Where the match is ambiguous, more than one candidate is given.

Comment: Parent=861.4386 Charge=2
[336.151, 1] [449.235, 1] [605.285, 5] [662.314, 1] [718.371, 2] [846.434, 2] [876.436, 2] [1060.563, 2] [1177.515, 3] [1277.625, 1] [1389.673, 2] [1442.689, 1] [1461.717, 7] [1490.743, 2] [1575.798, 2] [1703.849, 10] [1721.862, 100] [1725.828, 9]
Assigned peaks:
605.285	y(5)
662.314	b(6)
718.371	y(6)
846.434	y(7)
876.436	b(7)
1060.563	y(8)
1461.717	y(12)
1721.862	precursor
First choice: FLANSEK[hydroxyisobutyryl]QIDTNQK
Confidence: low, 40%

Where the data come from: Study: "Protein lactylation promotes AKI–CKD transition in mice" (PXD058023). The origin of the sample is Mus musculus. Experimental condition: material: kidney. Enzyme used for proteolysis: trypsin. Instrument used: timsTOF Pro. Note that fragments of known charge are reported as if singly charged.